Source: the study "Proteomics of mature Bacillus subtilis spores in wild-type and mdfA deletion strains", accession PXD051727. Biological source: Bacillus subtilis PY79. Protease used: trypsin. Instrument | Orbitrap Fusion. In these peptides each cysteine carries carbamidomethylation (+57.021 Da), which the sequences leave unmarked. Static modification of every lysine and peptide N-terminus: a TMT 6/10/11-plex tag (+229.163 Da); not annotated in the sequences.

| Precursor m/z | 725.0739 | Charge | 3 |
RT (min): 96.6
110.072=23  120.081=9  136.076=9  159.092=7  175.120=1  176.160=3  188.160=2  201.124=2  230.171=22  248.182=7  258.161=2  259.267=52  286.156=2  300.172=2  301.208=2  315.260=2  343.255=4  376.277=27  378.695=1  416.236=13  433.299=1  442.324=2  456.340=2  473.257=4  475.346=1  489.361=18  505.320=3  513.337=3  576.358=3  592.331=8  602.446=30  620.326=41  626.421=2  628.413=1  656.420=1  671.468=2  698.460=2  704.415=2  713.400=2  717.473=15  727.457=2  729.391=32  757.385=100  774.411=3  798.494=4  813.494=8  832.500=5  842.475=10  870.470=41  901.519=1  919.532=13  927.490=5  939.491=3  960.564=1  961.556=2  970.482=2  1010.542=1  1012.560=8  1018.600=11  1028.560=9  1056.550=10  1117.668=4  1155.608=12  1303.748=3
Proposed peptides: {"AN[Deamidated]GFHLWVVSDN[Deamidated]LLK": "99%"}
PTMs: deamidation on N2 and deamidation on N12; Formula: C96[13C]8H159N21[15N]2O27; Matched intensity: 76%; Bonds covered: 14 of 14; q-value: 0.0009; Protein match: Aspartate-semialdehyde dehydrogenase (asd, Q04797); Residues: 313-327; Species: Bacillus subtilis
Marked peaks:
757.39 b5
620.33 b4
870.47 b6
729.39 a5
602.45 y3
376.28 y1
110.07 Imm-H
230.17 cleaved tag
489.36 y2
717.47 y4
919.53 y6
416.24 b2
1155.61 b8
1018.60 y7
1056.55 b7
842.48 y12-NH3^2+
1028.56 a7
120.08 Imm-F
592.33 a4
159.09 Imm-W
832.50 y5
473.26 b3
1117.67 y8
1303.75 y9
258.16 int. WV-CO
300.17 int. LW
301.21 b1
286.16 int. WV
901.52 y6-H2O